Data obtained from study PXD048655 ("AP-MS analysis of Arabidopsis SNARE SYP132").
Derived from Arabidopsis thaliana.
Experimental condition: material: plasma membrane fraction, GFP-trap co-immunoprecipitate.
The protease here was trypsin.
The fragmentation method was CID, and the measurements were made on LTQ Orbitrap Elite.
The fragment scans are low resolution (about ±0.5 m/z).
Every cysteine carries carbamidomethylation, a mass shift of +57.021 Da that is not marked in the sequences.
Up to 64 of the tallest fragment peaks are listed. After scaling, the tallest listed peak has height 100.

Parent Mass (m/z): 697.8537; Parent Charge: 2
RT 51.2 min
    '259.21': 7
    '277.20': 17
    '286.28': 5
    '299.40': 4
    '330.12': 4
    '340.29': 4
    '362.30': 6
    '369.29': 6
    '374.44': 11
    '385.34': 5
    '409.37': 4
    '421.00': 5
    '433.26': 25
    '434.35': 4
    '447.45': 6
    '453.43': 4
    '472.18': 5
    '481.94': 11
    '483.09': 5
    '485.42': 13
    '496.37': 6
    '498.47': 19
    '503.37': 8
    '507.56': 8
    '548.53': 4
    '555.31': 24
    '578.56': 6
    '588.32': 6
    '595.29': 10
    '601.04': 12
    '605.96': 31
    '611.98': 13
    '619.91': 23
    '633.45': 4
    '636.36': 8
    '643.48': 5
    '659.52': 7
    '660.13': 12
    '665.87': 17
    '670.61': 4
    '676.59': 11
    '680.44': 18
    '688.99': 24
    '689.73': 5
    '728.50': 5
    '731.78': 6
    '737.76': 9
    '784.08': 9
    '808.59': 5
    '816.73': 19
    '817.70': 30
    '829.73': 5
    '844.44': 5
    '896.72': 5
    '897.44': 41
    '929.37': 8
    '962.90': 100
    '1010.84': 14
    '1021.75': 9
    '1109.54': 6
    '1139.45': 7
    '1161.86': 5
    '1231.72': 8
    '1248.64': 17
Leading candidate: AIAELCSFENLK
Certainty: high, 99%
Modified residues: only the fixed ones | Formula: C61H99N15O20S | Theoretical neutral mass: 1393.6912 Da | Precursor error: +1.2 ppm | Share of listed intensity explained: 28% | Observed mass: 1393.693 Da
Fragment matches:
374.44 → y3
385.34 → b4
485.42 → y4-H2O
498.47 → b5
503.37 → y4
605.96 → y10^2
633.45 → y5-NH3
688.99 → parent-H2O^2
737.76 → y6
897.44 → y7
1010.84 → y8
1021.75 → b9
1231.72 → b11-NH3
1248.64 → b11